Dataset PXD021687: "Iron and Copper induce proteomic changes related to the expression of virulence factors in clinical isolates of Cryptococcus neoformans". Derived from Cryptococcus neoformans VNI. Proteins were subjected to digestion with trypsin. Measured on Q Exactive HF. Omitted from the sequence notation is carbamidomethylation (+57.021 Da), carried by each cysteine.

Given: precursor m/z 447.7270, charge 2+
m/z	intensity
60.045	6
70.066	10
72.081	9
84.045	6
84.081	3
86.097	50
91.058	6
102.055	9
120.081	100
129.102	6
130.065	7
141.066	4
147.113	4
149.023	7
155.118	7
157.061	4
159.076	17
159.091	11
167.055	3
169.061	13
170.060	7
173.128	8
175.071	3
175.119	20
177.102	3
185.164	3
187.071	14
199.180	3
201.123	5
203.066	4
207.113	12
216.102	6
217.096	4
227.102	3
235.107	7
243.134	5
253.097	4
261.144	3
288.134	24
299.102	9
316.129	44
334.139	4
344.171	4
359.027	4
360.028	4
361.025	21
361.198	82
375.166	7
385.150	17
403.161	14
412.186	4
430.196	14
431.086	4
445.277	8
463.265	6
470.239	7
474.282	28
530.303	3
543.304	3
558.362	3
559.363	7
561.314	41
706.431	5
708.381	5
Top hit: EGFSIWR [confident, 99%]
Formula: C42H59N11O11
Calculated mass: 893.4396 Da
Precursor mass error: -0.1 ppm
Share of listed intensity explained: 66%
Bonds covered: 5 of 6
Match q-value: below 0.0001
Source protein: Elongation factor 1-gamma (CNAG_00417, J9VLI9)
Position in protein: 303-309
Taxon: Cryptococcus neoformans
Fragment annotation:
60.045  S immonium
84.045  E-H2O immonium
86.097  L/I immonium
102.055  a1
120.081  F immonium
159.076  a2
159.091  W immonium
169.061  b2-H2O
173.128  int. SI-CO
175.119  y1
187.071  b2
201.123  int. SI
207.113  int. FS-CO
217.096  int. FS-H2O
235.107  int. FS
316.129  b3-H2O
334.139  b3
344.171  y2-NH3
361.198  y2
403.161  b4-H2O
474.282  y3
543.304  y4-H2O
561.314  y4
708.381  y5